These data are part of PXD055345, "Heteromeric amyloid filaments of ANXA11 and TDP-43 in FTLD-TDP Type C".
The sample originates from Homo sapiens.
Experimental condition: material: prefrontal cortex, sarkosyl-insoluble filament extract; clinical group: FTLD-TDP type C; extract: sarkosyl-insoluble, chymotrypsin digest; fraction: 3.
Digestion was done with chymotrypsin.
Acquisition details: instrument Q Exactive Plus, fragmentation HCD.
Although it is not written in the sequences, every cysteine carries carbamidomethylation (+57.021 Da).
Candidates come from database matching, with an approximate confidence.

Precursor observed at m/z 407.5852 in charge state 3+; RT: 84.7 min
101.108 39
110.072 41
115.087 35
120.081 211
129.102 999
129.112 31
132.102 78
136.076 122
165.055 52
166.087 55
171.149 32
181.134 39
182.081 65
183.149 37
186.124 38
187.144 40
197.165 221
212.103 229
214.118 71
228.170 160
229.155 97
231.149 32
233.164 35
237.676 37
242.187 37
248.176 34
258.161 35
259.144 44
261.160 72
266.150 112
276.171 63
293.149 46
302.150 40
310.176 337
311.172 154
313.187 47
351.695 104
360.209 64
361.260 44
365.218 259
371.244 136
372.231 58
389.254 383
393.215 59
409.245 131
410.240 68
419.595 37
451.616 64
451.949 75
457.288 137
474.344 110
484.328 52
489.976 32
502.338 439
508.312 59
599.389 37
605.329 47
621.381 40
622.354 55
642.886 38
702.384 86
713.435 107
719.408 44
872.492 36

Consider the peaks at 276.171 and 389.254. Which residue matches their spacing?
Taking the difference yields 113.083, in agreement with leucine or isoleucine (L/I), residue mass 113.084.

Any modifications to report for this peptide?
The answer is no.

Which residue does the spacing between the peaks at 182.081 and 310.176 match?
The difference is 128.095, which corresponds to lysine (K), residue mass 128.095.

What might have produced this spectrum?
  KFIIPNVVKY [confident]

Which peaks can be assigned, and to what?
101.108: a1 | 120.081: immonium F | 136.076: immonium Y | 182.081: y1 | 186.124: b3-H2O^2+ | 212.103: PN internal | 214.118: NV internal | 228.170: VK internal | 233.164: FI-CO internal | 248.176: a2 | 258.161: b2-H2O | 259.144: b2-NH3 | 261.160: FI internal | 276.171: b2 | 293.149: y2-NH3 | 310.176: y2 | 311.172: PNV internal | 313.187: NVV internal | 351.695: y6-NH3^2+ | 360.209: y6^2+ | 361.260: a3 | 371.244: b3-H2O | 372.231: b3-NH3 | 389.254: b3 | 409.245: y3 | 410.240: PNVV internal | 474.344: a4 | 484.328: b4-H2O | 502.338: b4 | 508.312: y4 | 599.389: b5 | 605.329: y5-NH3 | 622.354: y5 | 702.384: y6-NH3 | 713.435: b6 | 719.408: y6

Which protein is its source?
L-lactate dehydrogenase A chain (LDHA, P00338), residues 118 to 127.

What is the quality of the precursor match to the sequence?
Since the calculated m/z is 407.5849, the error works out to +0.7 ppm.

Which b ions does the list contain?
b2, b3, b4, b5 and b6.